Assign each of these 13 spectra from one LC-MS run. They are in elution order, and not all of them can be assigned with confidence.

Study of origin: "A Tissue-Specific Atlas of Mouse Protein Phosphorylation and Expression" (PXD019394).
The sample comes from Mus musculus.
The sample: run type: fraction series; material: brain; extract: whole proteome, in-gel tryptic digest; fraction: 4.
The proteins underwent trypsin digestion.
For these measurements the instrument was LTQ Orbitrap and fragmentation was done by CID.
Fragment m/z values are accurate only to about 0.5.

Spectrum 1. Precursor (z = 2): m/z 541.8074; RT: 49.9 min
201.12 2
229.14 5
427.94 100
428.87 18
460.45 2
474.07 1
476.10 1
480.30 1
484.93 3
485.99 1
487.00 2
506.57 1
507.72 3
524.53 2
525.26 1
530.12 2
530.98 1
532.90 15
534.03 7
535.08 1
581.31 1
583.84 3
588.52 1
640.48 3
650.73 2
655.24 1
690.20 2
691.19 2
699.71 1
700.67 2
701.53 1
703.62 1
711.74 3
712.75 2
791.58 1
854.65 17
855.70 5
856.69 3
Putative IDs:
#1 DSKPGGLPRR - very weak
Measured neutral mass: 1081.600 Da
Identified fragments: 427.94 y3 or b4, 484.93 b5, 485.99 b5 isotope, 532.90 p-H2O++

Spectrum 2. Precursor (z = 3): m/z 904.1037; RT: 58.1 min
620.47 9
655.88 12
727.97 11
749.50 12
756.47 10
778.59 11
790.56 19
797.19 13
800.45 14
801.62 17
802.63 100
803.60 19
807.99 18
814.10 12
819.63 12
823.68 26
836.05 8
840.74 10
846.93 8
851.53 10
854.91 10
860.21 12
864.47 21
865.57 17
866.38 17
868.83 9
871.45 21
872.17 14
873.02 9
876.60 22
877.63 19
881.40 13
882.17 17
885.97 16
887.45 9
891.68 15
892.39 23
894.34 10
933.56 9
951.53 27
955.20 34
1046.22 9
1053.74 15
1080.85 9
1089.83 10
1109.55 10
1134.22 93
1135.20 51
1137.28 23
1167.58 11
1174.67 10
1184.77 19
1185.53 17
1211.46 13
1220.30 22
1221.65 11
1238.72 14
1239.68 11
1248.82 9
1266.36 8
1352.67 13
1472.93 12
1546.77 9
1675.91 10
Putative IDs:
#1 VPPGIGPAIPEEDTVESASDESLGESK - strong
Mods: none | Precursor mass error: +0.9 ppm | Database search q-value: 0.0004 | Measured neutral mass: 2709.289 Da | Order taken from the database: V1-I9, P10-V15, S17-A18, L23-G24, E25-K27
Identified fragments: 620.47 y6, 749.50 y7, 801.62 b16++, 802.63 b9, 803.60 b9 isotope, 864.47 y8, 933.56 y9-H2O, 951.53 y9, 955.20 y18++, 1046.22 b21++, 1089.83 b22++, 1109.55 y11, 1137.28 b23-H2O++, 1174.67 b24++, 1221.65 y12-NH3, 1238.72 y12, 1239.68 y12 isotope, 1472.93 b15

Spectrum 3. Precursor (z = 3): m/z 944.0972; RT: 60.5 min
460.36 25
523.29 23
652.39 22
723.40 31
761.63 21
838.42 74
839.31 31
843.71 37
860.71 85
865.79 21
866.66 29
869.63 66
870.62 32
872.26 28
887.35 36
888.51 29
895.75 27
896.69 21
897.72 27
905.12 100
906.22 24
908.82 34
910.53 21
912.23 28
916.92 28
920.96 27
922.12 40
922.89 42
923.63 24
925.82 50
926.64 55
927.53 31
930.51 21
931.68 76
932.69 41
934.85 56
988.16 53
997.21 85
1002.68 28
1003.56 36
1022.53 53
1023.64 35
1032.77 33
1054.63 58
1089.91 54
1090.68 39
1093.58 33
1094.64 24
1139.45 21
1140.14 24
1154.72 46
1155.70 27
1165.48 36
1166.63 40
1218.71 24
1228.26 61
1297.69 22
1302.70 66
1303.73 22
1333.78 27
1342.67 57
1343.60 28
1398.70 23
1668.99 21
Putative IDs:
#1 SEPSSPDHGSSAIEQDLAALDAEM(ox)TQK - strong
Mods: oxidation on M24 | Precursor mass error: +3.1 ppm | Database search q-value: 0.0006 | Measured neutral mass: 2829.270 Da | Order taken from the database: S1-E2, P3-S10, S11-A12, I13-L17, A19-L20, T25-Q26
Identified fragments: 523.29 y4, 652.39 y5, 723.40 y6, 838.42 y7, 839.31 y7 isotope, 869.63 b17++, 872.26 y25+++, 905.12 b18++, 916.92 y17-NH3++ or y17-H2O++, 925.82 y17++, 997.21 b20++, 1022.53 y9, 1023.64 y9 isotope, 1054.63 b21++, 1089.91 b22++, 1093.58 y10, 1094.64 y10 isotope, 1139.45 b12, 1154.72 b23++, 1228.26 b24++, 1333.78 b26-H2O++, 1342.67 b26++

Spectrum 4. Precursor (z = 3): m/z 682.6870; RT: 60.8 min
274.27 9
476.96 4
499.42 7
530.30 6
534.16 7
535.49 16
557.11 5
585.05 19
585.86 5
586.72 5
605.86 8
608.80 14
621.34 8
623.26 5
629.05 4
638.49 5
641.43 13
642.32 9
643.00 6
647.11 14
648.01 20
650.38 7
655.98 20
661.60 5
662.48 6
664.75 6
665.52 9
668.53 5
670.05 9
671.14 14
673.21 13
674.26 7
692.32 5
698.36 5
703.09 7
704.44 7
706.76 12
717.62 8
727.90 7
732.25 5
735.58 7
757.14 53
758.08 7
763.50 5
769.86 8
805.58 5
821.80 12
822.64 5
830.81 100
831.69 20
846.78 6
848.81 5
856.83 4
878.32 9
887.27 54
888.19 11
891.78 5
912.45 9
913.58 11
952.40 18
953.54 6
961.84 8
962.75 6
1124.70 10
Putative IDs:
#1 SGEIFTQDVRPEQLLEGK - strong
Mods: none | Precursor mass error: -1.8 ppm | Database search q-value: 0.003 | Measured neutral mass: 2045.039 Da | Order taken from the database: S1-E3, P11-K18
Identified fragments: 274.27 b3, 535.49 y9++, 585.05 y10++, 706.76 y12++, 757.14 y13++, 763.50 b7, 830.81 y14++, 878.32 b8 or y15-H2O++, 887.27 y15++, 913.58 y8

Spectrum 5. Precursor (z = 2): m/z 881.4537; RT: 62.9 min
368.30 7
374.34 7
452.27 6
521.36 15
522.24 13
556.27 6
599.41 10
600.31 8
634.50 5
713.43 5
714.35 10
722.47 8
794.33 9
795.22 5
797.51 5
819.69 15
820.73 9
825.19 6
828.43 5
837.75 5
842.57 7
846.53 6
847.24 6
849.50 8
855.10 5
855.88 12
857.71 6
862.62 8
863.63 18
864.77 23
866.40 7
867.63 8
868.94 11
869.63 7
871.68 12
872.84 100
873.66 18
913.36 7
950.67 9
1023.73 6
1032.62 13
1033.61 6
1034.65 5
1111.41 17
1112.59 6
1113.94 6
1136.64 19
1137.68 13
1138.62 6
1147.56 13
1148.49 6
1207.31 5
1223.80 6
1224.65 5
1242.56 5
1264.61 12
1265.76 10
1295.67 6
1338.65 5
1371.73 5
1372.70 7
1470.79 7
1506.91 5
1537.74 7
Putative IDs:
#1 QQGALQGEMNALFVQK - strong
Mods: none | Precursor mass error: +2.8 ppm | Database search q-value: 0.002 | Measured neutral mass: 1760.893 Da | Order taken from the database: Q1-L5, G7-E8, N10-A11, V14-K16
Identified fragments: 368.30 b4-NH3, 374.34 y3, 521.36 y4, 634.50 y5, 794.33 b8-H2O, 795.22 b8-H2O isotope, 819.69 y7, 820.73 y7 isotope, 872.84 p-H2O++, 950.67 y8, 1111.41 b11-NH3, 1112.59 b11-NH3 isotope, 1136.64 y10, 1137.68 y10 isotope, 1223.80 b12-H2O, 1264.61 y11, 1265.76 y11 isotope, 1371.73 b13-NH3, 1470.79 b14-NH3

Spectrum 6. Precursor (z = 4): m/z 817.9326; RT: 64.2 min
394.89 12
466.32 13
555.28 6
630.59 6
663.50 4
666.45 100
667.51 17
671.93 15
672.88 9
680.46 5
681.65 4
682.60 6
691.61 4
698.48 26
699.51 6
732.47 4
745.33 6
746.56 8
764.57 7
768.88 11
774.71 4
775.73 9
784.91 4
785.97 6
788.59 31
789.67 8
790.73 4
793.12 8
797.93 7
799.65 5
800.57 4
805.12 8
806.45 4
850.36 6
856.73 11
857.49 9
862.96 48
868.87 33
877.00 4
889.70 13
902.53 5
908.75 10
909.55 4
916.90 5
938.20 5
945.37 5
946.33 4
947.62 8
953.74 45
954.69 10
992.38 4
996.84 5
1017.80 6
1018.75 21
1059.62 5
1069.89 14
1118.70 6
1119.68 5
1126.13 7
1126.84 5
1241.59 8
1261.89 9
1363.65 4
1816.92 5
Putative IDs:
#1 LQDPLVPIAAPTM(ox)PPSGPQPNLETPPQPPPR - strong
Mods: oxidation on M13 | Precursor mass error: +1.6 ppm | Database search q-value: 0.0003 | Measured neutral mass: 3267.701 Da | Order taken from the database: L1-V6, P7-A9, A10-M13, S16-Q19, P20-N21, L22-E23, P26-Q27, P28-R31
Identified fragments: 394.89 y7++, 466.32 y4, 666.45 b6, 667.51 b6 isotope, 671.93 y12++, 691.61 y6, 746.56 b7-NH3, 788.59 y7, 789.67 y7 isotope, 856.73 y16++, 889.70 y8, 947.62 b9, 953.74 y18++, 1018.75 y9 or b10, 1069.89 b21++, 1241.59 b24++

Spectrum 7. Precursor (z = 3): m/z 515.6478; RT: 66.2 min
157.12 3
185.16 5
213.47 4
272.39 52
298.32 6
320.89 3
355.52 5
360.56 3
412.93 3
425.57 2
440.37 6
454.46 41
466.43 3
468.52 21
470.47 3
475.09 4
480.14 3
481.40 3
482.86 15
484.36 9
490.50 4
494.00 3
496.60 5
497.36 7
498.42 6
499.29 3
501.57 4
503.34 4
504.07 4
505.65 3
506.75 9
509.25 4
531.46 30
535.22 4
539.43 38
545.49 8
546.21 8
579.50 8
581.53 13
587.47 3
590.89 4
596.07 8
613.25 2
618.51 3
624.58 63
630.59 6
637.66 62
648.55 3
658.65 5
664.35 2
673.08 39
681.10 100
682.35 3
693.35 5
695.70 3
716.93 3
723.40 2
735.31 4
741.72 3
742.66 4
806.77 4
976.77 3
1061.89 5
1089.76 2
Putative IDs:
#1 ALLGLLNPLRPDPR - very strong
Mods: none | Precursor mass error: +1.1 ppm | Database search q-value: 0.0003 | Measured neutral mass: 1543.922 Da | Order taken from the database: A1-L2, P8-R10, P11-D12, P13-R14
Identified fragments: 185.16 b2, 272.39 y2, 298.32 b3, 355.52 b4, 454.46 y12+++, 466.43 y4-H2O, 468.52 b5, 482.86 y8++, 484.36 y4, 531.46 b10++, 539.43 y9++, 581.53 b6, 596.07 y10++, 624.58 y11++, 637.66 b12++, 681.10 y12++, 695.70 b7, 1061.89 b10

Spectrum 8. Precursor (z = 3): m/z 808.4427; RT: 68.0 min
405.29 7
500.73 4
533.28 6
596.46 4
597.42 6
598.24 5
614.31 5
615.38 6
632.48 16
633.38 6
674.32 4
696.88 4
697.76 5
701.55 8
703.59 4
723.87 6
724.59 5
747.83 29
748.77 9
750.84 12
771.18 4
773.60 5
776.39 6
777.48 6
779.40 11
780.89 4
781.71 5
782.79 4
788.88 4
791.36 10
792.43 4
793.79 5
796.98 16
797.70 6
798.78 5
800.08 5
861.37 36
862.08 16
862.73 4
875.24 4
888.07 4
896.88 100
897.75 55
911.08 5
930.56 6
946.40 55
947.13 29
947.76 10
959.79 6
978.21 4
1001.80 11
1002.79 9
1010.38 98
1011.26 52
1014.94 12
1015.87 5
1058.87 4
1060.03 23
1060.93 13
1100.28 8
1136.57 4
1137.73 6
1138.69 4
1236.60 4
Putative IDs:
#1 SSMVQVANITQAGLTHGINLAVAK - strong
Mods: none | Precursor mass error: +2.5 ppm | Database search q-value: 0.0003 | Measured neutral mass: 2422.306 Da | Order taken from the database: S2-M3, N8-I9, Q11-G13, L14-I18, N19-K24
Identified fragments: 405.29 b4, 533.28 b5, 614.31 b6-H2O, 615.38 y6, 632.48 b6, 633.38 b6 isotope, 696.88 y14++, 747.83 y15++, 779.40 y23+++, 861.37 y17++, 896.88 y18++, 930.56 b9, 946.40 y19++, 1010.38 y20++, 1060.03 y21++, 1136.57 y11

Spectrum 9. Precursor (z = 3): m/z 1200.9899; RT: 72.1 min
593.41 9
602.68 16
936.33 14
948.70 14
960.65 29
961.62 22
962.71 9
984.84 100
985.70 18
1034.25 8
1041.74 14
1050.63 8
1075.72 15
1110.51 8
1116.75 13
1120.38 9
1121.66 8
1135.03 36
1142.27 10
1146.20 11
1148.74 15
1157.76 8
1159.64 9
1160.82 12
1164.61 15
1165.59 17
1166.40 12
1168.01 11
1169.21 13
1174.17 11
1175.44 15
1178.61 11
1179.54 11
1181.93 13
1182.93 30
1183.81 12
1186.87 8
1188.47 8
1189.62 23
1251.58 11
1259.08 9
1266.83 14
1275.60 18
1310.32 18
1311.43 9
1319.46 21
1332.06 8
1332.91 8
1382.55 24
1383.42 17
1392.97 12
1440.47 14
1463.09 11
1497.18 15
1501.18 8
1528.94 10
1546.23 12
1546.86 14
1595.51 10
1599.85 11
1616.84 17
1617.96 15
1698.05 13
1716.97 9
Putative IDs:
#1 QAPDVVLDTLEPLKNPPGPISSEPASPLHTIVIR - strong
Mods: none | Precursor mass error: -2.3 ppm | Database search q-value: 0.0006 | Measured neutral mass: 3599.948 Da | Order taken from the database: Q1-D4, V6-D8, L10-K14, P17-G18, P19-S22, E23-S26, P27-H29, T30-R34
Identified fragments: 936.33 y18++, 948.70 y8, 984.84 y19++, 1041.74 y20++, 1135.03 b22++ or y32+++, 1164.61 b11-NH3, 1186.87 y11-NH3, 1332.06 y25++, 1332.91 y12, 1382.55 y26++, 1501.18 b29++, 1546.23 y29++, 1595.51 y30++, 1616.84 b15-NH3, 1617.96 b15-NH3 isotope, 1716.97 y16

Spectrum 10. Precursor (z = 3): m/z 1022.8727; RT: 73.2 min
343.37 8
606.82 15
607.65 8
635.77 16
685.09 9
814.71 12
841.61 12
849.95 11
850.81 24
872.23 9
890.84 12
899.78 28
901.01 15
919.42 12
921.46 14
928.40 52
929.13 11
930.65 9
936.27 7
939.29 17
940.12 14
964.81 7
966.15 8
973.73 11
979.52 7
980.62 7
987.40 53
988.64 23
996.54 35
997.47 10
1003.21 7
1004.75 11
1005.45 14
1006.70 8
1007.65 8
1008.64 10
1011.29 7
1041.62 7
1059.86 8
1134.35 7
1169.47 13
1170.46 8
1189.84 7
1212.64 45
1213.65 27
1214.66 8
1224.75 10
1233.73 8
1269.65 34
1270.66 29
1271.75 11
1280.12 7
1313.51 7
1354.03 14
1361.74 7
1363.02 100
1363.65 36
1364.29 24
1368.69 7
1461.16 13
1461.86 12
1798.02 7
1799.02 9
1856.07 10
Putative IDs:
#1 EDVEYRPLTLNALLAVGPGAGEAQC(cam)VPVK - strong
Mods: carbamidomethylation on C25 | Precursor mass error: +3.5 ppm | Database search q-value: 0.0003 | Measured neutral mass: 3065.596 Da | Order taken from the database: E1-L14, P18-G19, E22-A23, Q24-V26, P27-K29
Identified fragments: 343.37 y3, 606.82 y12++, 685.09 y14++, 814.71 b14++, 849.95 b15++, 872.23 b7-NH3, 899.78 b16++, 919.42 b17-NH3++ or b17-H2O++, 928.40 b17++, 930.65 y8, 987.40 y9, 1005.45 b19++, 1041.62 y10-NH3, 1169.47 b23++, 1212.64 y12, 1213.65 y12 isotope, 1269.65 y13, 1270.66 y13 isotope, 1363.02 b26++, 1368.69 y14, 1798.02 b16, 1799.02 b16 isotope

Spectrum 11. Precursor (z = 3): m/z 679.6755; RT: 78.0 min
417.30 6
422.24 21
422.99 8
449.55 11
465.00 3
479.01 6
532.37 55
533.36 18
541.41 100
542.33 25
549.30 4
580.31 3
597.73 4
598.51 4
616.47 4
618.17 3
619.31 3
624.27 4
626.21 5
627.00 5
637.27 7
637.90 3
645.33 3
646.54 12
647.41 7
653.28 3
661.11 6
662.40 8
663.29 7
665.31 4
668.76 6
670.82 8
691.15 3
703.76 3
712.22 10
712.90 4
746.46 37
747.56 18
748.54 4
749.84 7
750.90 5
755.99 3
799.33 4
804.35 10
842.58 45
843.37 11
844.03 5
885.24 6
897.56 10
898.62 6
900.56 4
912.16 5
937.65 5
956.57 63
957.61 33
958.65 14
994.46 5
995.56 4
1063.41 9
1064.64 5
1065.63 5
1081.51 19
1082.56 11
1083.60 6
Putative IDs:
#1 YPLESGVPLPSPMDLMYK - strong
Mods: none | Precursor mass error: +2.4 ppm | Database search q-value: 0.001 | Measured neutral mass: 2036.005 Da | Order taken from the database: Y1-V7, P10-S11, P12-K18
Identified fragments: 422.24 b8++, 449.55 y7++, 532.37 y9-H2O++, 541.41 y9++, 646.54 y11++, 746.46 b7, 747.56 b7 isotope, 897.56 y7, 898.62 y7 isotope, 956.57 b9, 957.61 b9 isotope, 1081.51 y9, 1082.56 y9 isotope

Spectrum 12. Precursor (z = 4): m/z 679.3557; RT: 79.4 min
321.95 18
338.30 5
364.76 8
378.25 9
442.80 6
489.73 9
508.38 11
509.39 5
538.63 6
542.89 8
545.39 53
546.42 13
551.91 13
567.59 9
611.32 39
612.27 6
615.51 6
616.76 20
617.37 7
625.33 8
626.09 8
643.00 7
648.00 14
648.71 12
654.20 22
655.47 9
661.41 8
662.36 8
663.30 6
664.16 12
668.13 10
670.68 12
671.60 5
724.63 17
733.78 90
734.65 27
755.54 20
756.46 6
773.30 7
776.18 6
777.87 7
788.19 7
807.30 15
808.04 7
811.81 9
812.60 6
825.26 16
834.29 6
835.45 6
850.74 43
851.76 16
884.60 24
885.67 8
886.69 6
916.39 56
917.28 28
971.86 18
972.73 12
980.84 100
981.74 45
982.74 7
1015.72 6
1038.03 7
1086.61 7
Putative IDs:
#1 RIQFPIEMSM(ox)PWILTDHILETK - strong
Mods: oxidation on M10 | Precursor mass error: -1.3 ppm | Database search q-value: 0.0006 | Measured neutral mass: 2713.394 Da | Order taken from the database: R1-F4, P11-K22
Identified fragments: 321.95 b5++, 378.25 b6++, 442.80 b7++, 489.73 y12+++, 508.38 b8++, 545.39 b4, 546.42 b4 isotope, 551.91 b9++, 567.59 y14+++, 611.32 y15+++, 654.20 y16+++, 733.78 y12++, 755.54 b6, 756.46 b6 isotope, 807.30 y13++, 850.74 y14++, 884.60 b7, 885.67 b7 isotope, 916.39 y15++, 980.84 y16++, 1015.72 b8

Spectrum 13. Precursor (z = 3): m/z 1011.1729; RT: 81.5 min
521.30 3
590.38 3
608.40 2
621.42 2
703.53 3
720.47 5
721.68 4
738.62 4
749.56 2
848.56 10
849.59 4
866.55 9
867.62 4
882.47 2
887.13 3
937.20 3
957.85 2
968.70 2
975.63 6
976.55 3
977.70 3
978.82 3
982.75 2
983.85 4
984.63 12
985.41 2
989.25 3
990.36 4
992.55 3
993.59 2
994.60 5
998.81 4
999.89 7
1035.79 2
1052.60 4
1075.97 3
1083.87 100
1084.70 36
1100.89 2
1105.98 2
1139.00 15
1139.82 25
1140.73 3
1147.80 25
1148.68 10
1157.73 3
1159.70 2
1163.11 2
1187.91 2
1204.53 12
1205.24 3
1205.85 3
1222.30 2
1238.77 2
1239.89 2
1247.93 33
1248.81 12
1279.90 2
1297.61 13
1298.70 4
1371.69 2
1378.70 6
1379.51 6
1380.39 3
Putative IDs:
#1 QFYVSIQPPVGELMAPVFM(ox)SENEFKK - weak
#2 QFYVSIQPPVGELM(ox)APVFMSENEFKK - very weak
Same sequence; the site is what is uncertain.
Measured neutral mass: 3030.497 Da
Identified fragments (top candidate): 848.56 b7-H2O, 849.59 b7-H2O isotope, 866.55 b7, 867.62 b7 isotope, 1083.87 y19++, 1139.00 y20-H2O++ or y20-NH3++, 1147.80 y20++, 1159.70 b10, 1204.53 y21++, 1247.93 y22++, 1297.61 y23++, 1371.69 y11, 1378.70 y24++